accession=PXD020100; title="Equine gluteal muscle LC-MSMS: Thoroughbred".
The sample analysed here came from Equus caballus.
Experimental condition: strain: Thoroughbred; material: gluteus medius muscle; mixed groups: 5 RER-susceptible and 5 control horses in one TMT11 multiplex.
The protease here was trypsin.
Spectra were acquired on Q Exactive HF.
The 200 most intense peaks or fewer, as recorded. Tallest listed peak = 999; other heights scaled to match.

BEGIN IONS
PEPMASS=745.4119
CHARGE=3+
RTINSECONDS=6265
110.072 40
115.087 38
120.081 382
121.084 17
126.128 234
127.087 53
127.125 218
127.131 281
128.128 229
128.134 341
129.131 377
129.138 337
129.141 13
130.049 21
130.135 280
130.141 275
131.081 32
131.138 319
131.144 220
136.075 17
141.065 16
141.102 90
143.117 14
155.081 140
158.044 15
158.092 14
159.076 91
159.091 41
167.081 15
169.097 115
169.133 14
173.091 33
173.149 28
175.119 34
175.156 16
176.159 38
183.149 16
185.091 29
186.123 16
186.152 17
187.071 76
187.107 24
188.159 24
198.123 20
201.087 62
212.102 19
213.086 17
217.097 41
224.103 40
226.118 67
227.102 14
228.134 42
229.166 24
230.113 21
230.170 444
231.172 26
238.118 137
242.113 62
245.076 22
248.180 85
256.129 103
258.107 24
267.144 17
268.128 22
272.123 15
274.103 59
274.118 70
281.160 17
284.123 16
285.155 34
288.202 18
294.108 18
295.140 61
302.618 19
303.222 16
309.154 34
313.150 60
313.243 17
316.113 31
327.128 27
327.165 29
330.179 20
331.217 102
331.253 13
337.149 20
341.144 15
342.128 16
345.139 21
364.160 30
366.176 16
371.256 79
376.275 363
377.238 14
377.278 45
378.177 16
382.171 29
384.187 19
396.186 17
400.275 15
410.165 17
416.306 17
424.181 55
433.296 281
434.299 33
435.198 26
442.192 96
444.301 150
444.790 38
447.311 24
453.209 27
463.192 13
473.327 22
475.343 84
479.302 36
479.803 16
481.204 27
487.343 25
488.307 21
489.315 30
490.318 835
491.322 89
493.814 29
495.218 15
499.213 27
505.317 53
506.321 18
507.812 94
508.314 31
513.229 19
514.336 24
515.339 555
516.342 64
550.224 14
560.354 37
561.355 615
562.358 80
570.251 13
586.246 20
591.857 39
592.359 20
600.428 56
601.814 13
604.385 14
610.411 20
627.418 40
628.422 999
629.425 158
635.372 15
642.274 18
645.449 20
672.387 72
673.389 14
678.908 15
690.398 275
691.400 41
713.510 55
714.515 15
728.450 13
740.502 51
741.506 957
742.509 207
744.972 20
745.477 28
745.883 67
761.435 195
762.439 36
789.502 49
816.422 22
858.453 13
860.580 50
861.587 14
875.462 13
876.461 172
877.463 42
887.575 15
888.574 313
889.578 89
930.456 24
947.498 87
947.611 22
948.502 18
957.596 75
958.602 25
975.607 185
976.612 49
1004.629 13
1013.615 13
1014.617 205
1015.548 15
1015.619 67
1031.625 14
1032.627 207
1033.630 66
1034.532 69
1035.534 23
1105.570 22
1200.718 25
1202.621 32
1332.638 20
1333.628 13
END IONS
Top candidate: (tmt)-TLALLFSGPASADAEAGGK(tmt)
Confidence: secure
Mods: a TMT 6/10/11-plex tag on the N-terminus and a TMT 6/10/11-plex tag on K19
Molecular formula: C94[13C]8H166N22[15N]2O31
Theoretical neutral mass: 2233.2360 Da
Precursor mass error: -9.9 ppm
Backbone bonds with an ion: 18 of 18
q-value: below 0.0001
Protein's organism: Equus caballus
Measured neutral mass: 2233.214 Da
Explained peaks: 376.275: y(1)+ +K(tmt), 433.296: y(2)+ +G, 490.318: y(3)+ +G, 561.355: y(4)+ +A, 690.398: y(5)+ +E, 761.435: y(6)+ +A, 876.461: y(7)+ +D, 947.498: y(8)+ +A, 1034.532: y(9)+ +S, 1105.570: y(10)+ +A, 1202.621: y(11)+ +P, 601.814: y(11)++, 331.217: b(1)+ +(tmt)-T, 444.301: b(2)+ +L, 515.339: b(3)+ +A, 628.422: b(4)+ +L, 741.506: b(5)+ +L, 888.574: b(6)+ +F, 975.607: b(7)+ +S, 1032.627: b(8)+ +G, 1200.718: b(10)+ +PA, 672.387: y(5)-H2O+, 858.453: y(7)-H2O+, 610.411: b(4)-H2O+, 957.596: b(7)-H2O+, 1014.617: b(8)-H2O+, 303.222: a(1)+, 416.306: a(2)+, 487.343: a(3)+, 600.428: a(4)+, 713.510: a(5)+, 860.580: a(6)+, 947.611: a(7)+, 1004.629: a(8)+, 127.087: int GP-CO, 131.081: int AS-CO, 141.065: int AS-H2O, 141.102: int PA-CO, 155.081: int GP, 159.076: int AS, 169.097: int PA, 173.091: int AE-CO, 187.071: int AD, 201.087: int AE, 212.102: int ASA-H2O, 224.103: int SGP-H2O, 226.118: int GPA, 230.113: int ASA, 238.118: int PAS-H2O, 242.113: int SGP, 256.129: int PAS, 258.107: int ADA, 272.123: int AEA, 274.103: int SAD, 313.150: int SGPA, 316.113: int DAE, 327.165: int PASA, 345.139: int ASAD, 442.192: int PASAD, 513.229: int PASADA, 120.081: F immonium, 230.170: intact tag, 126.128: reporter ion, 127.125: reporter ion, 127.131: reporter ion, 128.128: reporter ion, 128.134: reporter ion, 129.131: reporter ion, 129.138: reporter ion, 129.141: reporter ion, 130.135: reporter ion, 130.141: reporter ion, 131.138: reporter ion, 131.144: reporter ion, 121.084: F immonium isotope, 231.172: intact tag isotope, 377.278: y(1)+ isotope, 434.299: y(2)+ isotope, 491.322: y(3)+ isotope, 516.342: b(3)+ isotope, 562.358: y(4)+ isotope, 629.425: b(4)+ isotope, 673.389: y(5)-H2O+ isotope, 691.400: y(5)+ isotope, 714.515: a(5)+ isotope, 742.509: b(5)+ isotope, 762.439: y(6)+ isotope, 861.587: a(6)+ isotope, 877.463: y(7)+ isotope, 889.578: b(6)+ isotope, 948.502: y(8)+ isotope, 958.602: b(7)-H2O+ isotope, 976.612: b(7)+ isotope, 1015.619: b(8)-H2O+ isotope, 1033.630: b(8)+ isotope, 1035.534: y(9)+ isotope